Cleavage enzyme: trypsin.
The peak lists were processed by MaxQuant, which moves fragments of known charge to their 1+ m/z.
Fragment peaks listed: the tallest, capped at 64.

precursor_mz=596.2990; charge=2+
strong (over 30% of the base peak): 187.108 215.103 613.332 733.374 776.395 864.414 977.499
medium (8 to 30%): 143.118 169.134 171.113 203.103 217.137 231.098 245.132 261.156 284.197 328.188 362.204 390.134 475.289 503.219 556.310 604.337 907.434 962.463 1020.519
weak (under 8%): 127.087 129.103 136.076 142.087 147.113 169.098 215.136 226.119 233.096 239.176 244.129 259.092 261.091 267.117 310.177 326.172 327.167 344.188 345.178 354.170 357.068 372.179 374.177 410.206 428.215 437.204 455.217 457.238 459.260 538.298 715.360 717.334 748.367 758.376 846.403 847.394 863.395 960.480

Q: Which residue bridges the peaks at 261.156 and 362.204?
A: The residue mass of threonine (T) is 101.048, which matches the gap of 101.048.

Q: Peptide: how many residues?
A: Length: 10 residues.

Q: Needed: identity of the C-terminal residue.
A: K, that is, lysine.

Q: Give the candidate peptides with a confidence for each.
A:
1. DVIMEEITNK - secure, 99%

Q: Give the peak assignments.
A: 864.414 -> y7 | 187.108 -> a2 | 977.499 -> y8 | 733.374 -> y6 | 215.103 -> b2 | 362.204 -> y3 | 217.137 -> internal-IM-CO | 328.188 -> b3 | 604.337 -> y5 | 261.156 -> y2 | 475.289 -> y4 | 390.134 -> internal-MEE | 503.219 -> internal-IMEE | 245.132 -> internal-IM | 231.098 -> internal-EE-CO | 715.360 -> y6-H2O | 129.103 -> y1-H2O | 261.091 -> internal-ME | 147.113 -> y1 | 345.178 -> y3-NH3 | 259.092 -> internal-EE | 372.179 -> internal-EEI | 847.394 -> y7-NH3 | 846.403 -> y7-H2O | 244.129 -> y2-NH3 | 374.177 -> internal-IME | 310.177 -> b3-H2O | 960.480 -> y8-NH3 | 354.170 -> internal-EEI-H2O | 233.096 -> internal-ME-CO

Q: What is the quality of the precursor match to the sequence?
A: Theory gives m/z 596.2999; the error is then -1.5 ppm.

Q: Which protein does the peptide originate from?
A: Kinesin-related protein 4-like (LOC113502691, A0A7E5WHH8, Trichoplusia ni), residues 605 to 614; it is shared, with other genes numbering 1.

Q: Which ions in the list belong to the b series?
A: b2 and b3.

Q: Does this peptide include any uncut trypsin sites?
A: Count: 0.